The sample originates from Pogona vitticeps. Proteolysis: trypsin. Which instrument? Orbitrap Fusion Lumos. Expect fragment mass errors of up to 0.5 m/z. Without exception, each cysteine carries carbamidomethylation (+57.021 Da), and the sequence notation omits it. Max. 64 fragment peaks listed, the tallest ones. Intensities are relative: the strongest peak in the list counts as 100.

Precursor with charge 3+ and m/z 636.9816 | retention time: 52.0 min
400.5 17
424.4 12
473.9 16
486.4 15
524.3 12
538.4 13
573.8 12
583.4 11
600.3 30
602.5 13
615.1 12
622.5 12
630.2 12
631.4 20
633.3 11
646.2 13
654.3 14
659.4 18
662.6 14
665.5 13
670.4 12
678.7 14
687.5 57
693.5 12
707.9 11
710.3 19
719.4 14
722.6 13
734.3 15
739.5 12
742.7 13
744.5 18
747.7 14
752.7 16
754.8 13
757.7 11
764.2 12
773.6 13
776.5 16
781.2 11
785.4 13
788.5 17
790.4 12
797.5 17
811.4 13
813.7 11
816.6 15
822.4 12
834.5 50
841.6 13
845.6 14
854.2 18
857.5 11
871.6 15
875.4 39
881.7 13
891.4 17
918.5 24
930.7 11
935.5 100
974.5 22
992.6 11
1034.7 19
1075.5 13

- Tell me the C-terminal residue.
  That is arginine (R).

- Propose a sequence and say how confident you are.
  SPMGKENMVTFSNTLPR
Estimated probability: 0.99

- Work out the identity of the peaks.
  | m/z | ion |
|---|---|
| 486.4 | y4 |
| 538.4 | b10(2+) |
| 583.4 | y10(2+) or y5-NH3 |
| 600.3 | y5 |
| 670.4 | y6-NH3 |
| 687.5 | y6 |
| 744.5 | b7 |
| 797.5 | y14(2+) |
| 834.5 | y7 |
| 875.4 | b8 |
| 935.5 | y8 |
| 974.5 | b9 |
| 1034.7 | y9 |
| 1075.5 | b10 |

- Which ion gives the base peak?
  The signal at m/z 935.5 is annotated y8: the last 8 residues (TFSNTLPR), charge 1+.